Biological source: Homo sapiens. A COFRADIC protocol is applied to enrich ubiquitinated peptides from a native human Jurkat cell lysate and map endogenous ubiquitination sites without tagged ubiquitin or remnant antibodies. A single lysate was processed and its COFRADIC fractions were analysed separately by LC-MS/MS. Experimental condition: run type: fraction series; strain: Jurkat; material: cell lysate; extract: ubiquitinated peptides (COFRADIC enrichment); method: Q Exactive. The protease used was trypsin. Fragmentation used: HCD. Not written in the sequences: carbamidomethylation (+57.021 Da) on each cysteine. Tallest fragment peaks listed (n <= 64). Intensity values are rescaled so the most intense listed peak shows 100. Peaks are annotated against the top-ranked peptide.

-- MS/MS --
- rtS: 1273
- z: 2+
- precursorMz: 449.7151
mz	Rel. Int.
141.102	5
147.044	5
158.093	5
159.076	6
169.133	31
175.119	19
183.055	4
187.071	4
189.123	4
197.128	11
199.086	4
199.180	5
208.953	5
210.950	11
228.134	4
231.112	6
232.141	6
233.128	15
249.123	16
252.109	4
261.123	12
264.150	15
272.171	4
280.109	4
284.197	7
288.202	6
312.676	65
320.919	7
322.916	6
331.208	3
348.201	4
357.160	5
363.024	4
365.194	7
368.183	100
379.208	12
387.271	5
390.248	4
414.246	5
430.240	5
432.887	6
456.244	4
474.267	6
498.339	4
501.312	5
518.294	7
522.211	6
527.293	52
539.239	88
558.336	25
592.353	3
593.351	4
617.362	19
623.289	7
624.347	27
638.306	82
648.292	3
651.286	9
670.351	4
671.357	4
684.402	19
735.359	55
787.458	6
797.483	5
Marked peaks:
175.12 y1
232.14 y2
379.21 y3
539.24 y4
638.31 y5
735.36 y6
368.18 y6^2
261.12 b2
158.09 y1-NH3
522.21 y4-NH3
233.13 a2
169.13 int PV-CO
197.13 int PV
357.16 int PVC
Match: YPVCFGR
Match probability: 0.99
Chemical formula: C41H59N11O10S; Intensity explained: 50%; Protein: Tyrosine-protein kinase ITK/TSK (ITK, Q08881); Protein positions: 336-342; Taxon: Homo sapiens; Precursor neutral mass: 897.416 Da; Order not fixed by the main ion series: none